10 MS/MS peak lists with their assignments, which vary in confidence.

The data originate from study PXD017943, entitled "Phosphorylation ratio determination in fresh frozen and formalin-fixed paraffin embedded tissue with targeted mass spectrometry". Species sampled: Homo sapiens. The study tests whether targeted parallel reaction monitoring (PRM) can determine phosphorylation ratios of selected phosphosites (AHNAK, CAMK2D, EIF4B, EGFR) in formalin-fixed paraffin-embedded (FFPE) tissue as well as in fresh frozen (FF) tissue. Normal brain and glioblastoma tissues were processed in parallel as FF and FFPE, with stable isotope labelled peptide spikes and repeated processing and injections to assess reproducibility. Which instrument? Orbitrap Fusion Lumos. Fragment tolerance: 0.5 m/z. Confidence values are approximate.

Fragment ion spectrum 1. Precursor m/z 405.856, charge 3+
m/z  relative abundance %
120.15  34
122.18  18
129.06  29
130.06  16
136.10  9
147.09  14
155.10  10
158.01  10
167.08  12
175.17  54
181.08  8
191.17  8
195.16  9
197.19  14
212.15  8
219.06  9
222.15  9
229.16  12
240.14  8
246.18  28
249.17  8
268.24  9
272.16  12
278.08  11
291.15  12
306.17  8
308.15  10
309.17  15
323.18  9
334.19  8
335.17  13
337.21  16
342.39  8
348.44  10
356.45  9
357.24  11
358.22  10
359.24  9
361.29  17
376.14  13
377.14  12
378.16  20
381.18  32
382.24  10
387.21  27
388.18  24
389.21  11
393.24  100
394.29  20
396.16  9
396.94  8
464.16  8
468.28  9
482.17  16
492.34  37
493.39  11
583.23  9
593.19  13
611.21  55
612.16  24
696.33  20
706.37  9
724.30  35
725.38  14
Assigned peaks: y1 (175.17), y2 (246.18), y3 (393.24), y4 (492.34), b2 (381.18), b2++ (191.17), b3 (482.17), b4 (611.21), b4++ (306.17), b5 (724.30), y2-NH3 (229.16), b3-H2O (464.16), b4-H2O (593.19), immonium F (120.15), b2 iso1 (382.24), y3 iso1 (394.29), y4 iso1 (493.39), b4 iso1 (612.16), b5 iso1 (725.38)
Likeliest peptide: Y[Phospho]HTEIVFAR
ID confidence: 99%
Calculated monoisotopic mass: 1214.5485 Da
Bonds covered: 7 of 8
Protein: Sodium/potassium-transporting ATPase subunit alpha-1 (ATP1A1, P05023)
Species: Homo sapiens

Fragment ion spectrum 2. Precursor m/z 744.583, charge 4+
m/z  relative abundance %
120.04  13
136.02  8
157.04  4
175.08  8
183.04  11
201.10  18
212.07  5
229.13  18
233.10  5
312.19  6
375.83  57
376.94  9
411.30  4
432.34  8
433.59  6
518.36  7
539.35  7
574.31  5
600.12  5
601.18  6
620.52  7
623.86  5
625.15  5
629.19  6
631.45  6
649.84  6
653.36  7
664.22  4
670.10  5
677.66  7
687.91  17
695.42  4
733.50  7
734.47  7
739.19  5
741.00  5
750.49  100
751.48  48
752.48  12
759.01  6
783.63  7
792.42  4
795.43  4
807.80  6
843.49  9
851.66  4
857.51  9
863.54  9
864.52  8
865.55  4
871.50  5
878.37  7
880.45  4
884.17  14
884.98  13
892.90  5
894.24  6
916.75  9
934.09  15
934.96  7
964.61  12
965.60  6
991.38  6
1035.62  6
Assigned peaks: y1 (175.08), y2 (312.19), y3 (411.30), y4 (539.35), y5 (653.36), y6 (750.49), y6++ (375.83), y7 (863.54), y7++ (432.34), y8 (964.61), y9 (1035.62), y9++ (518.36), y12++ (670.10), y23+++ (916.75), b2 (229.13), a2 (201.10), y22+++ or y23-H3PO4+++ (884.17), immonium F (120.04), immonium Y (136.02), y8 iso1 (965.60)
Likeliest peptide: LDPYDSS[Phospho]EDDKEYVGFATLPNQVHR
ID confidence: 45%
Other candidates: LDPYDS[Phospho]SEDDKEYVGFATLPNQVHR, 45%; LDPY[Phospho]DSSEDDKEYVGFATLPNQVHR, 5%
Positional isomers that this scan does not fully resolve.
Protein: Septin-4 (SEPTIN4, O43236)
Species: Homo sapiens

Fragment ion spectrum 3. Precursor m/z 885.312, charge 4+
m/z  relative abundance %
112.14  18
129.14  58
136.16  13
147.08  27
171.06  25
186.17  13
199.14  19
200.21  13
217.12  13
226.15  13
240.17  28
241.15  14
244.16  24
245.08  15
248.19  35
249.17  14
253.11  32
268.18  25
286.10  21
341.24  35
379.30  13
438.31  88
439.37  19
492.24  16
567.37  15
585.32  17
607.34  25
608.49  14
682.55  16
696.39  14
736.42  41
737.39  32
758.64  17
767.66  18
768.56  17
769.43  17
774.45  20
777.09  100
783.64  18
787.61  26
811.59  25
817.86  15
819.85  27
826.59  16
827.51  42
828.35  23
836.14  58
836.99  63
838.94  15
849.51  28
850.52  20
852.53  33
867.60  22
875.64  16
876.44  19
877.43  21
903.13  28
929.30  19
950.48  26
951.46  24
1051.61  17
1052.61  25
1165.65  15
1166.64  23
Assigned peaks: -
Likeliest peptide: unidentified

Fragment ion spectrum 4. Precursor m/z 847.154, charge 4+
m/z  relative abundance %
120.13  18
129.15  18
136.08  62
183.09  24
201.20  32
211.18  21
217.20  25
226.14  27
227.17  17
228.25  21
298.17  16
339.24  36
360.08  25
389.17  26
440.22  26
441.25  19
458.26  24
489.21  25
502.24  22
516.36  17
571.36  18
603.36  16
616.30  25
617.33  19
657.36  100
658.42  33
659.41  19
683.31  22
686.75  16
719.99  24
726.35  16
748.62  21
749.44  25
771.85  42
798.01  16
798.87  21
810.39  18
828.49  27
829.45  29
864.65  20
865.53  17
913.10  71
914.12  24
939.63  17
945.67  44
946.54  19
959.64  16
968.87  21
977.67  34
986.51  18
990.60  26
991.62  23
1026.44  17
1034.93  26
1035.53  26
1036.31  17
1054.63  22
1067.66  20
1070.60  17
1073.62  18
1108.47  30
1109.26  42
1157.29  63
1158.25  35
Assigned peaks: -
Likeliest peptide: no peptide assigned

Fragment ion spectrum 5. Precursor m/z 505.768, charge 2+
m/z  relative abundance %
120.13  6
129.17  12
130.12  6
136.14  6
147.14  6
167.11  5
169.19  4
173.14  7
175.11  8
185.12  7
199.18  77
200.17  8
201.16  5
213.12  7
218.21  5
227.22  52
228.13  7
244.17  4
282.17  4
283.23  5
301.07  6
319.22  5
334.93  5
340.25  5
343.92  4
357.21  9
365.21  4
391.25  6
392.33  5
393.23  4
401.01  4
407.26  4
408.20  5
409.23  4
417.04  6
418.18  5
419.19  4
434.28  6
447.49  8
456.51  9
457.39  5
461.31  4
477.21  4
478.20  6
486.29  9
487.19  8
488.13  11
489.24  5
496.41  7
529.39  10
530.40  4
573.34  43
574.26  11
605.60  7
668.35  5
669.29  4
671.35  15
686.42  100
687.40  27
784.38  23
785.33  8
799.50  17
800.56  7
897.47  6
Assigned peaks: y1 (175.11), y3 (391.25), y5 (671.35), y6 (784.38), y7 (897.47), b2 (227.22), b3 (340.25), y5-H3PO4 (573.34), y6-H3PO4 (686.42), y7-H3PO4 (799.50), a2 (199.18), y5-H3PO4 iso1 (574.26), y6-H3PO4 iso1 (687.40), y6 iso1 (785.33), y7-H3PO4 iso1 (800.56)
Likeliest peptide: LLLLS[Phospho]DTR
ID confidence: 95%
Calculated monoisotopic mass: 1009.5209 Da
Bonds covered: 5 of 7

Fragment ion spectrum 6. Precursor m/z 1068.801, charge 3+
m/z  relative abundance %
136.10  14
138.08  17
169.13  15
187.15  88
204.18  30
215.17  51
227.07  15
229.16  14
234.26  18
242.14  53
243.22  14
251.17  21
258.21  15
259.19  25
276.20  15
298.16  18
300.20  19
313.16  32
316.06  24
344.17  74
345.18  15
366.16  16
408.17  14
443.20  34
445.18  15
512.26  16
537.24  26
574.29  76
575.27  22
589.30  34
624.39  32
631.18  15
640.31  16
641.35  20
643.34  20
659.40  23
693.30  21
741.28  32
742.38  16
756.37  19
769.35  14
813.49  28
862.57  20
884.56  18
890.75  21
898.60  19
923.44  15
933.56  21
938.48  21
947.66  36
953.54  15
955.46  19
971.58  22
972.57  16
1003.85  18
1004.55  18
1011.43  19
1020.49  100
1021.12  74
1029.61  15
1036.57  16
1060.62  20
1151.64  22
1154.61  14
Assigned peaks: -
Likeliest peptide: unidentified

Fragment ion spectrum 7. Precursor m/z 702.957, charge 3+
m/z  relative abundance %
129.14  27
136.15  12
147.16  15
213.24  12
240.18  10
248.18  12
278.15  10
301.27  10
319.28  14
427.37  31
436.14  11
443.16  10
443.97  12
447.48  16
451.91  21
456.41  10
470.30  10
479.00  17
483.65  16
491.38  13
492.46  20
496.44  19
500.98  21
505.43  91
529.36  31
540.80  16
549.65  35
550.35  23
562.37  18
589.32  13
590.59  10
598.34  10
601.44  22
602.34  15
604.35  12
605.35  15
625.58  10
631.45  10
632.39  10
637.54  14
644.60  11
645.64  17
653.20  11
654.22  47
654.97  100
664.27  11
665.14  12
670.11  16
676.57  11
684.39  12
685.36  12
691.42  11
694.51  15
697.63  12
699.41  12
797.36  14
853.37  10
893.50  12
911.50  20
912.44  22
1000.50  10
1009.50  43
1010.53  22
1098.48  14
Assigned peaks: -
Likeliest peptide: unknown

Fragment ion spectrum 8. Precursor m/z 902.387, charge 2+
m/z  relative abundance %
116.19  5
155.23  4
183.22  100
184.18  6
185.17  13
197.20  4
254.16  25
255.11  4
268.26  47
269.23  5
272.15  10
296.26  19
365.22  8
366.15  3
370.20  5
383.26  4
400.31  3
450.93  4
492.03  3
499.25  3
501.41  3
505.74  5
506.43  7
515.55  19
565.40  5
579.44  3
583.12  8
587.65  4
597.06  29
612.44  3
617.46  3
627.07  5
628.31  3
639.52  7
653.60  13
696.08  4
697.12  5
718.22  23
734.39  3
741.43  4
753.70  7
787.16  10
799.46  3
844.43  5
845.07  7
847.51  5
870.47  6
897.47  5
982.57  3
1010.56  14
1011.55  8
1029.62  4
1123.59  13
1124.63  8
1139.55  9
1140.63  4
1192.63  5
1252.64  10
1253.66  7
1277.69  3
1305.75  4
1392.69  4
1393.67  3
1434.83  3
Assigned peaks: -
Likeliest peptide: not identified

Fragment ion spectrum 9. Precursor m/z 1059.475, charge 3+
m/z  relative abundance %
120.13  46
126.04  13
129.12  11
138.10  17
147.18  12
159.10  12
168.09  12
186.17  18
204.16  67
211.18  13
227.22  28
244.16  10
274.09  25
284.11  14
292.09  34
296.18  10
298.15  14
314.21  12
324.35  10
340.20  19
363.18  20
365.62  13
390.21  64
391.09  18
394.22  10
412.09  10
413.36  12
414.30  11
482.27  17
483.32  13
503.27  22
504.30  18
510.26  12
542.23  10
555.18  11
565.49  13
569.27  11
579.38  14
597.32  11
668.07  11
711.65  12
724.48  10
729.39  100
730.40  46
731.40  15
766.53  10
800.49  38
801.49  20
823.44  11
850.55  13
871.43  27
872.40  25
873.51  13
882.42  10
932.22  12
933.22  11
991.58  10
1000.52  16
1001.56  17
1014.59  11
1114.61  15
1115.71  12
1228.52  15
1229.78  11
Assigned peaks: y1 (147.18), y2 (204.16), y3 (390.21), y4 (503.27), y6 (729.39), y7 (800.49), y8 (871.43), y9 (1000.52), y10 (1114.61), y11 (1228.52), b3 (292.09), b4 (363.18), b5 (510.26), b6 (597.32), y1-H2O (129.12), b3-H2O (274.09), b9-H2O (882.42), a5 (482.27), a6 (569.27), immonium F (120.13), immonium W (159.10), y3 iso1 (391.09), y6 iso1 (730.40), y7 iso1 (801.49), y10 iso1 (1115.71)
Likeliest peptide: SGFAFSSSELLDNS[Phospho]PSEINNEAAPEIWGK
ID confidence: 55%
Other candidates: SGFAFSSSELLDNSPS[Phospho]EINNEAAPEIWGK, 15%; SGFAFSSS[Phospho]ELLDNSPSEINNEAAPEIWGK, 15%; SGFAFSS[Phospho]SELLDNSPSEINNEAAPEIWGK, 10%
Positional isomers that this scan does not fully resolve.
Protein: Protein prune homolog 2 (PRUNE2, Q8WUY3)
Species: Homo sapiens

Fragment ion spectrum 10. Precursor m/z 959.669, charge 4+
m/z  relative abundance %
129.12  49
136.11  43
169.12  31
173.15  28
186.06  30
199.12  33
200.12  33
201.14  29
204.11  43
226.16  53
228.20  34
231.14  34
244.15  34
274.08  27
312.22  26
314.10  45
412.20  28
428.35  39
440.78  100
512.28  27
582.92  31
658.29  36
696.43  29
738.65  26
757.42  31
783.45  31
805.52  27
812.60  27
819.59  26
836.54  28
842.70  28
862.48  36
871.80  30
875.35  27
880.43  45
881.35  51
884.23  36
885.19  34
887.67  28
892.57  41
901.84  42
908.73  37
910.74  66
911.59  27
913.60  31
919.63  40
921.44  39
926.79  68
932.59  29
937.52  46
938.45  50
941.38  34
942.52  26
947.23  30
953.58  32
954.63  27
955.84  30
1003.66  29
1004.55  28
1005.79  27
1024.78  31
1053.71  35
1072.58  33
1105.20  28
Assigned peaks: -
Likeliest peptide: not identified